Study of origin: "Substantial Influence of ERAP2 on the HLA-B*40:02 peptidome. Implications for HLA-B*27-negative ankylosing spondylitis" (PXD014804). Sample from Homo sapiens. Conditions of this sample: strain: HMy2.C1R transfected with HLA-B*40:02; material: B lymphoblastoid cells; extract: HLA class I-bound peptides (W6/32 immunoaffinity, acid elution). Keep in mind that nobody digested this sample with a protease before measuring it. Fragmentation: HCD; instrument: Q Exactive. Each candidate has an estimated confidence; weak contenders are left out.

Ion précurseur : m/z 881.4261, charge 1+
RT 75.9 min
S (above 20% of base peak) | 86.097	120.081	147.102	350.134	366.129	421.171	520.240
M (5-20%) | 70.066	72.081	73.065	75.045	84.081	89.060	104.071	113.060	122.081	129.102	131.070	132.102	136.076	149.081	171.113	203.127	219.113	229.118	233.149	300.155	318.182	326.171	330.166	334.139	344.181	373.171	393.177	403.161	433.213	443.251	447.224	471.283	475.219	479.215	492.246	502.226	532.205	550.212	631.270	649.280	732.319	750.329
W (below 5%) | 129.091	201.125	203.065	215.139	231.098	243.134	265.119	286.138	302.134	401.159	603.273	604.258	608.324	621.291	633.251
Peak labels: 72.081: imm V | 86.097: imm L/I | 120.081: imm F | 132.102: y1 | 171.113: int. AV | 201.125: int. VE-CO | 203.065: b2 | 215.139: y2-H2O | 219.113: int. FA | 229.118: int. VE | 231.098: int. ET | 233.149: y2 | 300.155: int. AVE | 318.182: int. FAV | 330.166: int. VET | 334.139: int. DFA | 344.181: y3-H2O | 350.134: b3 | 393.177: a4 | 403.161: b4-H2O | 421.171: b4 | 443.251: y4-H2O | 447.224: int. FAVE | 492.246: a5 | 502.226: b5-H2O | 520.240: b5 | 621.291: a6 | 631.270: b6-H2O | 649.280: b6 | 732.319: b7-H2O | 750.329: b7
Proposed peptide: SDFAVETL (0.99)
Formula: C39H60N8O15
Monoisotopic mass: 880.4178 Da
Precursor error: +1.1 ppm
Share of listed intensity explained: 63%
Protein: Zinc finger protein 638 (ZNF638, Q14966)
Species: Homo sapiens
Observed mass: 880.419 Da